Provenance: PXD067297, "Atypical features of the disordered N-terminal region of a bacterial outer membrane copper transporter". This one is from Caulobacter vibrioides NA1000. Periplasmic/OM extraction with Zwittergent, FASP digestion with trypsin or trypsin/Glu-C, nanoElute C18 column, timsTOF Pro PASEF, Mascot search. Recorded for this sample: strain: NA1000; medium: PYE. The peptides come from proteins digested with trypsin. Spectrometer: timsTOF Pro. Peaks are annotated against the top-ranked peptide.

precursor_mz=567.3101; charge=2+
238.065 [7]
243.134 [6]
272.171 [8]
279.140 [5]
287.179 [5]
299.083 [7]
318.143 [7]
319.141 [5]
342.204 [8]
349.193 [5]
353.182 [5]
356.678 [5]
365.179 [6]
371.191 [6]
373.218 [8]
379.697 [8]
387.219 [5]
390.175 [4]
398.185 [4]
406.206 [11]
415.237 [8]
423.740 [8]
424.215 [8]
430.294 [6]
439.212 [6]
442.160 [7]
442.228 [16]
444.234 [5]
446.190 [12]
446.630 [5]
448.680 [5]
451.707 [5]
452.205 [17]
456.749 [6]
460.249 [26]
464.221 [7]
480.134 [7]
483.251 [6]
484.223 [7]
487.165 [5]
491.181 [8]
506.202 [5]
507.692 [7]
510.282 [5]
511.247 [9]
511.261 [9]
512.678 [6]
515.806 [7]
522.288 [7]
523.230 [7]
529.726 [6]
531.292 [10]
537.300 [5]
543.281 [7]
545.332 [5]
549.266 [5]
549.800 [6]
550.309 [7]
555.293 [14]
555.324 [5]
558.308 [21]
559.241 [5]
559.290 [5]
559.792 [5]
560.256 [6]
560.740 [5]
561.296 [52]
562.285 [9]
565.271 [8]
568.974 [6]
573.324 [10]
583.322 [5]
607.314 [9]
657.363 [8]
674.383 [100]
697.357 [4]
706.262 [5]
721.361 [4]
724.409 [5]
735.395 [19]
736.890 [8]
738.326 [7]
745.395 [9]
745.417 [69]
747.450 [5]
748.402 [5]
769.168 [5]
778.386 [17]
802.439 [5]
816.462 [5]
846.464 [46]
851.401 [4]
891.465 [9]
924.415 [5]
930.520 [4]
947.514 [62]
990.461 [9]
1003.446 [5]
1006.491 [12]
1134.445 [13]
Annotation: y3 = 373.22; y4 = 460.25; y5 = 561.30; y7 = 745.42; y8 = 846.46; y8++ = 423.74; y9 = 947.51; b6 = 573.32; y5-H2O = 543.28; y6-NH3 = 657.36; b4-H2O = 371.19; b5-H2O = 442.23; a6 = 545.33; prec-H2O++ = 558.31
Match: SVTTALTSPTR, probability 99%
Modifications: none; Molecular formula: C47H84N14O18; Error: -2.8 ppm; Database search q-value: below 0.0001; Organism: Caulobacter vibrioides; Observed mass: 1132.606 Da; Order not shown by the fragments: S1-V2, A5-L6, P9-R11